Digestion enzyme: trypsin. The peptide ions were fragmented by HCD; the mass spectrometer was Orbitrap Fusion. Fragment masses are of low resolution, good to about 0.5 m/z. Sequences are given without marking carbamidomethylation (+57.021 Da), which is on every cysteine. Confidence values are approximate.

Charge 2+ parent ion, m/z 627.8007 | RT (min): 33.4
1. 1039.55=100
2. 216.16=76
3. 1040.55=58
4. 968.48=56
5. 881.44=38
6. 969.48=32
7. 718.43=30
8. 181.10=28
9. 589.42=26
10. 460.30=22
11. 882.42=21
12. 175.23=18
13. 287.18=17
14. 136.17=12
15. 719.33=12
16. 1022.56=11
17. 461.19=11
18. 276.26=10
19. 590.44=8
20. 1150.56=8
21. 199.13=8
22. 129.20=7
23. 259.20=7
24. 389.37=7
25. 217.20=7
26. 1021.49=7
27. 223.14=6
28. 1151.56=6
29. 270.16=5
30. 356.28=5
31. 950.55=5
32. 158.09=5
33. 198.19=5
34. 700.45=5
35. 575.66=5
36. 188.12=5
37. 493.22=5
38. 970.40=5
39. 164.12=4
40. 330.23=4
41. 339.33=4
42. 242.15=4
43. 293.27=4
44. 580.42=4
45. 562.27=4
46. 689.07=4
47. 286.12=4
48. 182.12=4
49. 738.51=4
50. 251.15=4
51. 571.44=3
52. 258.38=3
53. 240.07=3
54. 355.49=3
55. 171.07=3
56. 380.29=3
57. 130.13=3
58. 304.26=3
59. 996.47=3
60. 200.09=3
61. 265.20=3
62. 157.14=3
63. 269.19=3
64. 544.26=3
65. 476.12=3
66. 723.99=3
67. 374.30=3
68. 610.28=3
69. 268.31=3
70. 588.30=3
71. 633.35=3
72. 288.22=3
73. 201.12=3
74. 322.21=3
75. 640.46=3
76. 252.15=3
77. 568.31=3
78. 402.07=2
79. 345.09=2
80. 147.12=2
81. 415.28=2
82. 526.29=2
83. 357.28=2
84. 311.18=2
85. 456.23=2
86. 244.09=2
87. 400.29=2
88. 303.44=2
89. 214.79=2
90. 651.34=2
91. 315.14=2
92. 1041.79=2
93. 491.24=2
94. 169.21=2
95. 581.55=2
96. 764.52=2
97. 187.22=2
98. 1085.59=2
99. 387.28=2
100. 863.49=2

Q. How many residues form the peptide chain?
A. Number of residues: 11.

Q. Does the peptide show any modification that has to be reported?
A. No modification to report.

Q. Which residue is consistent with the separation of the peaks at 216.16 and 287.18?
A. Spacing 71.02 -> alanine (A), residue mass 71.04.

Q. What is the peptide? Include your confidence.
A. SQASYEEAITR
P(correct): 99%
Other contenders: none close

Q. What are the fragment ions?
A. 136.17 imm Y, 157.14 y1-H2O, 158.09 y1-NH3, 175.23 y1, 188.12 a2, 198.19 b2-H2O, 199.13 b2-NH3, 216.16 b2, 269.19 b3-H2O, 270.16 b3-NH3, 276.26 y2, 287.18 b3, 356.28 b4-H2O, 374.30 b4, 389.37 y3, 460.30 y4, 571.44 y5-H2O, 589.42 y5, 590.44 y5 isotope, 700.45 y6-H2O, 718.43 y6, 719.33 y6 isotope, 863.49 y7-H2O, 881.44 y7, 882.42 y7 isotope, 950.55 y8-H2O, 968.48 y8, 969.48 y8 isotope, 1022.56 y9-NH3, 1039.55 y9, 1040.55 y9 isotope, 1150.56 y10-NH3, 1151.56 y10-NH3 isotope